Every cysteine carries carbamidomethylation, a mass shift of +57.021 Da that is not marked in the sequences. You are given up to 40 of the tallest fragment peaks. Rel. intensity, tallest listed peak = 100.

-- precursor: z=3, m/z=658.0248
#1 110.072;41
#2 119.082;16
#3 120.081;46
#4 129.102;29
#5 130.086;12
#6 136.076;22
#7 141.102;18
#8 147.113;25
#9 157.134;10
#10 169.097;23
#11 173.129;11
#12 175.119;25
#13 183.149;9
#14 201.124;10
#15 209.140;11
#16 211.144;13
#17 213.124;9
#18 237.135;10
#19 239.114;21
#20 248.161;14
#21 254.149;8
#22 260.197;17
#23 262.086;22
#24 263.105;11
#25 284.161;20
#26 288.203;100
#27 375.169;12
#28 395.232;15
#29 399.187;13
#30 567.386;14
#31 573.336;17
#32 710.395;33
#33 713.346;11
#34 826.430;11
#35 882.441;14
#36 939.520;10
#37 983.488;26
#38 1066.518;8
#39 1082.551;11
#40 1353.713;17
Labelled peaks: 175.119: y1, 288.203: y2, 573.336: y5, 710.395: y6, 882.441: y8, 983.488: y9, 1082.551: y10, 1353.713: y13, 169.097: b2, 141.102: a2, 173.129: internal-VT-CO, 183.149: internal-PI-CO, 201.124: internal-VT, 209.140: internal-HV-CO, 211.144: internal-PI, 237.135: internal-HV, 239.114: internal-TH, 110.072: imm. H
Sequence: APITHVGTLVTGDHGLDLR
Match probability: 99%
Modified residues: none; Molecular formula: C86H142N26O27; Theoretical neutral mass: 1971.0538 Da; Mass error: -0.6 ppm; Backbone bonds with an ion: 9 of 18

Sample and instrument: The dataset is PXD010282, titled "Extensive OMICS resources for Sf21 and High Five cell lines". Species listed for the study: Spodoptera frugiperda and Trichoplusia ni. Protein cleavage by trypsin. The software merged each recognised isotope cluster into one peak at charge 1.